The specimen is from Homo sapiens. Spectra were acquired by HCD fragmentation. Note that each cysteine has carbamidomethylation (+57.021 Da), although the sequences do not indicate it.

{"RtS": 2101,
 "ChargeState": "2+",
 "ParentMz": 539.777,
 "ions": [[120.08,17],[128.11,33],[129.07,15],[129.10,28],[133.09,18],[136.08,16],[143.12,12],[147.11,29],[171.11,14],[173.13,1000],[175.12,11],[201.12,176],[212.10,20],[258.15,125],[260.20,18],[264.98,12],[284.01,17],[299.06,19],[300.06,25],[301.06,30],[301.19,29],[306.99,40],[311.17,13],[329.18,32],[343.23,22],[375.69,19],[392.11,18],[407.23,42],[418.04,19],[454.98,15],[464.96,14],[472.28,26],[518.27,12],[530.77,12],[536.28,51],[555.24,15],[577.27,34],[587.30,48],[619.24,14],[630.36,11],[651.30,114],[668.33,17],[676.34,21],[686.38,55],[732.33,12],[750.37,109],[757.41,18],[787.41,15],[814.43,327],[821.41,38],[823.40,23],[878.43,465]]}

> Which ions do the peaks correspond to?
147.11 -> y1 | 260.20 -> y2 | 407.23 -> y3 | 536.28 -> y4 | 651.30 -> y5 | 750.37 -> y6 | 375.69 -> y6++ | 821.41 -> y7 | 878.43 -> y8 | 201.12 -> b2 | 258.15 -> b3 | 329.18 -> b4 | 129.10 -> y1-H2O | 343.23 -> y3-CH4SO | 472.28 -> y4-CH4SO | 518.27 -> y4-H2O | 587.30 -> y5-CH4SO | 686.38 -> y6-CH4SO | 757.41 -> y7-CH4SO | 814.43 -> y8-CH4SO | 311.17 -> b4-H2O | 173.13 -> a2 | 301.19 -> a4 | 530.77 -> precursor-H2O++ | 129.07 -> internal-GA | 143.12 -> internal-IG-CO | 171.11 -> internal-IG | 392.11 -> internal-DEM[Oxidation]

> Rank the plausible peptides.
SIGAVDEM[Oxidation]LK, firm, 99%

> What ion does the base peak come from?
That's a2 at m/z 173.13, in other words the first 2 residues (SI), charge 1+, minus CO.

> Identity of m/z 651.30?
At m/z 651.30 the ion is y5, which denotes the last 5 residues (DEMLK), charge 1+.

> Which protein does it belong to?
Nuclear nucleic acid-binding protein C1D (C1D, Q13901), residues 24 to 33.

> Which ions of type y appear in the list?
y1, y2, y3, y4, y5, y6, y7 and y8.